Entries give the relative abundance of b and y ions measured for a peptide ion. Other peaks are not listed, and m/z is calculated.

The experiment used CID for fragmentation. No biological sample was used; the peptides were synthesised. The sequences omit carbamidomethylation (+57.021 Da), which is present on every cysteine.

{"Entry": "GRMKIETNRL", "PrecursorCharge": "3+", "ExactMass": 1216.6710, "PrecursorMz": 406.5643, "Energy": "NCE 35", "peakList": [[132.102, 2, "y1+"], [144.605, 1, "y2++"], [173.089, 1, "b3++"], [214.130, 7, "b2+"], [237.136, 2, "b4++"], [252.150, 1, "y4++"], [288.203, 4, "y2+"], [293.678, 48, "b5++"], [316.672, 5, "y5++"], [345.170, 13, "b3+"], [358.200, 17, "b6++"], [373.214, 7, "y6++"], [402.246, 5, "y3+"], [437.261, 2, "y7++"], [465.745, 1, "b8++"], [473.265, 71, "b4+"], [503.294, 100, "y4+"], [543.795, 5, "b9++"], [580.832, 1, "y9++"], [586.349, 8, "b5+"], [632.336, 60, "y5+"], [715.392, 1, "b6+"], [745.420, 7, "y6+"], [873.515, 1, "y7+"], [930.483, 1, "b8+"]]}

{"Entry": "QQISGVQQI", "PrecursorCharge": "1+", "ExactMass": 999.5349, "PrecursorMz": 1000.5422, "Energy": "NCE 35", "peakList": [[370.208, 33, "b3+"], [388.219, 40, "y3+"], [457.241, 7, "b4+"], [487.287, 4, "y4+"], [514.262, 4, "b5+"], [544.309, 19, "y5+"], [613.330, 86, "b6+"], [631.341, 96, "y6+"], [741.389, 59, "b7+"], [744.425, 76, "y7+"], [869.448, 100, "b8+"], [872.484, 5, "y8+"]]}

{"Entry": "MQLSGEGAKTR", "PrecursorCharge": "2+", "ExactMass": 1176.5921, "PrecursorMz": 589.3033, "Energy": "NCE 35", "peakList": [[175.119, 4, "y1+"], [260.106, 45, "b2+"], [266.664, 1, "y5++"], [276.167, 10, "y2+"], [373.190, 14, "b3+"], [403.212, 5, "y8++"], [404.262, 11, "y3+"], [451.724, 2, "b9++"], [459.754, 46, "y9++"], [460.222, 46, "b4+"], [475.299, 10, "y4+"], [502.247, 5, "b10++"], [517.244, 5, "b5+"], [523.783, 19, "y10++"], [532.320, 35, "y5+"], [646.286, 5, "b6+"], [661.363, 9, "y6+"], [703.308, 3, "b7+"], [718.384, 33, "y7+"], [774.345, 6, "b8+"], [805.416, 78, "y8+"], [902.440, 5, "b9+"], [918.500, 100, "y9+"], [1003.488, 5, "b10+"], [1046.559, 5, "y10+"]]}

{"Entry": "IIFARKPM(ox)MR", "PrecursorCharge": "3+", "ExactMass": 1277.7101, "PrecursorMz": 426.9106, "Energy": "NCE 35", "peakList": [[175.119, 1, "y1+"], [227.101, 7, "y3++"], [227.175, 7, "b2+"], [275.627, 1, "y4++"], [301.195, 1, "b5++"], [306.159, 1, "y2+"], [339.675, 1, "y5++"], [365.242, 1, "b6++"], [374.244, 1, "b3+"], [413.769, 1, "b7++"], [417.725, 8, "y6++"], [445.281, 1, "b4+"], [453.195, 4, "y3+"], [453.244, 4, "y7++"], [487.286, 1, "b8++"], [526.778, 100, "y8++"], [550.248, 1, "y4+"], [583.320, 14, "y9++"], [601.382, 1, "b5+"], [678.343, 1, "y5+"], [729.477, 1, "b6+"], [826.530, 1, "b7+"], [1104.606, 1, "b9+"]]}

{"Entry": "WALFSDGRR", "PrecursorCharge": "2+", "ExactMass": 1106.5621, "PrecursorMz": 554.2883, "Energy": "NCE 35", "peakList": [[175.119, 29, "y1+"], [252.138, 1, "y4++"], [258.124, 55, "b2+"], [295.654, 3, "y5++"], [331.220, 1, "y2+"], [369.188, 13, "y6++"], [371.208, 48, "b3+"], [388.242, 100, "y3+"], [425.730, 44, "y7++"], [461.249, 31, "y8++"], [467.233, 3, "b8++"], [503.268, 6, "y4+"], [518.276, 13, "b4+"], [590.300, 4, "y5+"], [605.308, 2, "b5+"], [720.335, 75, "b6+"], [737.369, 7, "y6+"], [777.357, 1, "b7+"], [850.453, 3, "y7+"], [921.490, 3, "y8+"], [933.458, 38, "b8+"]]}

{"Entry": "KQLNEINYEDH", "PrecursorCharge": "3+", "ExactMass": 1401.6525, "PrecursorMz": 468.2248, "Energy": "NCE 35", "peakList": [[136.055, 1, "y2++"], [156.077, 11, "y1+"], [257.161, 1, "b2+"], [271.104, 2, "y2+"], [282.108, 8, "y4++"], [307.169, 7, "b5++"], [339.130, 24, "y5++"], [363.711, 51, "b6++"], [370.245, 4, "b3+"], [395.672, 7, "y6++"], [400.146, 15, "y3+"], [420.732, 18, "b7++"], [460.193, 15, "y7++"], [484.288, 2, "b4+"], [502.264, 13, "b8++"], [517.215, 6, "y8++"], [563.210, 29, "y4+"], [573.757, 6, "y9++"], [613.330, 92, "b5+"], [624.299, 14, "b10++"], [637.786, 23, "y10++"], [677.253, 100, "y5+"], [726.414, 11, "b6+"], [790.337, 2, "y6+"], [840.457, 3, "b7+"], [919.379, 1, "y7+"], [1003.521, 1, "b8+"], [1033.422, 1, "y8+"]]}

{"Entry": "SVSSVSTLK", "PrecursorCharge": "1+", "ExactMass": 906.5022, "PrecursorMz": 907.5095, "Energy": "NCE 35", "peakList": [[260.197, 3, "y2+"], [274.140, 4, "b3+"], [361.172, 34, "b4+"], [361.245, 34, "y3+"], [448.277, 100, "y4+"], [460.240, 21, "b5+"], [547.272, 25, "b6+"], [547.345, 25, "y5+"], [634.377, 29, "y6+"], [648.320, 4, "b7+"], [721.409, 100, "y7+"], [761.404, 14, "b8+"], [820.477, 3, "y8+"]]}

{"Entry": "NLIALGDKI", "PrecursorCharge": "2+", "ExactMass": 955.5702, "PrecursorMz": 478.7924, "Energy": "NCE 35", "peakList": [[228.134, 27, "b2+"], [260.197, 10, "y2+"], [273.168, 1, "y5++"], [341.218, 45, "b3+"], [365.229, 9, "y7++"], [375.224, 11, "y3+"], [412.255, 61, "b4+"], [413.245, 100, "b8++"], [421.771, 58, "y8++"], [432.245, 38, "y4+"], [525.340, 25, "b5+"], [545.329, 12, "y5+"], [582.361, 7, "b6+"], [616.366, 57, "y6+"], [697.388, 16, "b7+"], [729.451, 85, "y7+"], [825.483, 66, "b8+"], [842.535, 7, "y8+"]]}

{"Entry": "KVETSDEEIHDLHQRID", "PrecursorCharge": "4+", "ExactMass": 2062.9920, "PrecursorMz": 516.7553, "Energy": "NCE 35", "peakList": [[179.110, 1, "b3++"], [202.119, 1, "y3++"], [223.454, 1, "y5+++"], [228.171, 3, "b2+"], [247.129, 2, "y2+"], [261.149, 1, "y6+++"], [266.148, 1, "y4++"], [273.150, 1, "b5++"], [299.491, 1, "y7+++"], [330.664, 1, "b6++"], [334.677, 13, "y5++"], [345.177, 9, "y8+++"], [357.213, 5, "b3+"], [382.872, 25, "y9+++"], [391.219, 100, "y6++"], [395.185, 3, "b7++"], [403.230, 6, "y3+"], [425.886, 6, "y10+++"], [448.733, 11, "y7++"], [458.261, 6, "b4+"], [459.706, 5, "b8++"], [466.225, 2, "b12+++"], [468.900, 27, "y11+++"], [507.243, 24, "y12+++"], [511.911, 1, "b13+++"], [517.262, 1, "y8++"], [531.289, 29, "y4+"], [536.253, 3, "y13+++"], [545.293, 4, "b5+"], [554.597, 1, "b14+++"], [569.936, 13, "y14+++"], [573.804, 28, "y9++"], [584.778, 2, "b10++"], [606.631, 26, "b15+++"], [612.950, 13, "y15+++"], [638.326, 30, "y10++"], [642.291, 89, "b11++"], [644.325, 7, "b16+++"], [645.973, 18, "y16+++"], [660.320, 26, "b6+"], [668.347, 7, "y5+"], [698.833, 7, "b12++"], [702.847, 15, "y11++"], [760.360, 13, "y12++"], [767.363, 2, "b13++"], [781.432, 8, "y6+"], [789.362, 10, "b7+"], [803.876, 17, "y13++"], [831.392, 1, "b14++"], [854.400, 31, "y14++"], [896.458, 5, "y7+"], [918.405, 14, "b8+"], [968.456, 1, "y16++"], [1031.489, 3, "b9+"], [1033.517, 1, "y8+"], [1146.601, 1, "y9+"], [1275.644, 1, "y10+"], [1396.659, 1, "b12+"]]}

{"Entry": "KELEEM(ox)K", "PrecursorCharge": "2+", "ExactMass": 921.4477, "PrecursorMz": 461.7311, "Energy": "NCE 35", "peakList": [[147.113, 8, "y1+"], [258.145, 13, "b2+"], [294.148, 79, "y2+"], [371.229, 10, "b3+"], [388.678, 18, "b6++"], [423.191, 40, "y3+"], [552.233, 18, "y4+"], [629.314, 68, "b5+"], [665.317, 76, "y5+"], [776.349, 28, "b6+"], [794.360, 100, "y6+"]]}

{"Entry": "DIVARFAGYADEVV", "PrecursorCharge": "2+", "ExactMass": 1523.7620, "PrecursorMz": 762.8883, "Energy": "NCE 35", "peakList": [[217.155, 1, "y2+"], [229.118, 1, "b2+"], [328.187, 2, "b3+"], [346.197, 1, "y3+"], [387.219, 1, "b7++"], [399.224, 1, "b4+"], [461.224, 2, "y4+"], [497.261, 1, "b9++"], [532.261, 6, "y5+"], [555.325, 2, "b5+"], [590.293, 4, "b11++"], [599.299, 1, "y11++"], [648.833, 4, "y12++"], [654.815, 60, "b12++"], [695.325, 11, "y6+"], [702.393, 3, "b6+"], [704.349, 100, "b13++"], [752.346, 5, "y7+"], [773.430, 15, "b7+"], [823.383, 2, "y8+"], [830.452, 6, "b8+"], [970.452, 2, "y9+"], [993.515, 25, "b9+"], [1064.552, 12, "b10+"], [1126.553, 2, "y10+"], [1179.579, 3, "b11+"], [1197.590, 2, "y11+"], [1296.658, 1, "y12+"], [1308.622, 12, "b12+"], [1407.690, 1, "b13+"]]}

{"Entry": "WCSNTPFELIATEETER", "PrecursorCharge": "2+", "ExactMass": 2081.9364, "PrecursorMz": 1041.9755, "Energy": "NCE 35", "peakList": [[304.162, 1, "y2+"], [347.117, 2, "b2+"], [405.209, 4, "y3+"], [434.149, 3, "b3+"], [531.277, 2, "y9++"], [534.252, 8, "y4+"], [548.192, 3, "b4+"], [595.799, 1, "y10++"], [649.240, 10, "b5+"], [663.294, 24, "y5+"], [669.333, 1, "y11++"], [764.342, 37, "y6+"], [825.404, 3, "y14++"], [835.379, 63, "y7+"], [868.921, 3, "y15++"], [948.463, 40, "y8+"], [948.936, 40, "y16++"], [1022.404, 5, "b8+"], [1061.547, 21, "y9+"], [1135.488, 4, "b9+"], [1190.590, 8, "y10+"], [1248.572, 17, "b10+"], [1319.609, 9, "b11+"], [1337.658, 4, "y11+"], [1420.657, 5, "b12+"], [1434.711, 100, "y12+"], [1535.759, 15, "y13+"], [1549.699, 2, "b13+"], [1649.802, 4, "y14+"], [1678.742, 2, "b14+"], [1736.834, 26, "y15+"]]}